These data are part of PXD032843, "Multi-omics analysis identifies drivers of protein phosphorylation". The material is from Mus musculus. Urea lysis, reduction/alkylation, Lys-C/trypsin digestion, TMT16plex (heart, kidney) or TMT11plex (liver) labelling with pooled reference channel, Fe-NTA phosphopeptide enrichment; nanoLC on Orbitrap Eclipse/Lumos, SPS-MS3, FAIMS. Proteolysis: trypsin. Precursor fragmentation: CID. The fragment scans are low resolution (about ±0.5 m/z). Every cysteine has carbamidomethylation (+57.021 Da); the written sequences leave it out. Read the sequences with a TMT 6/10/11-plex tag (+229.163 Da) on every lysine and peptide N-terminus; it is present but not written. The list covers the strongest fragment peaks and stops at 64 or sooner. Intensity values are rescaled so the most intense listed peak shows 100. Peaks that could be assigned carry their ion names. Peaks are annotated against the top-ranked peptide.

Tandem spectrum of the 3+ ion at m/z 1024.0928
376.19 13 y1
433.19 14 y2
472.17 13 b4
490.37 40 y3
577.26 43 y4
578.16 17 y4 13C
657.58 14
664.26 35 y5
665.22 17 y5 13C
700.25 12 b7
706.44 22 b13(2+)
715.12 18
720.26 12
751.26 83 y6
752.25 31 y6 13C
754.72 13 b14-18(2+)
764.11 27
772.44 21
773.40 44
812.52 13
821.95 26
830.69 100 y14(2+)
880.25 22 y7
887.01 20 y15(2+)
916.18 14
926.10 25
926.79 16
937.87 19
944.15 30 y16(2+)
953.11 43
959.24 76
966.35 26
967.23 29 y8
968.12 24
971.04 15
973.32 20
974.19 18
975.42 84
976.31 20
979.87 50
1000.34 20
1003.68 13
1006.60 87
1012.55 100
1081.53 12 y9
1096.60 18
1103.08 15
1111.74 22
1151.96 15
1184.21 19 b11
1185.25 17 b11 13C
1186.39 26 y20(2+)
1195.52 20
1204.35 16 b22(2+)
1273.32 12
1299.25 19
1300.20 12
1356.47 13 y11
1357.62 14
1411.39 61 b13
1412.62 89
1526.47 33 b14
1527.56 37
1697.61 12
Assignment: GGGAGGNS(ph)DSDNIDSTDCNSESSSGGK
Confidence in the match: 55%
Runners-up: GGGAGGNSDS(ph)DNIDSTDCNSESSSGGK [35%]; GGGAGGNSDSDNIDST(ph)DCNSESSSGGK [5%]
Same sequence; the site is what is uncertain.
Source protein: Ankyrin repeat and KH domain containing 1 (Ankhd1, E9PUR0)
Protein positions: 1585-1611
Species: Mus musculus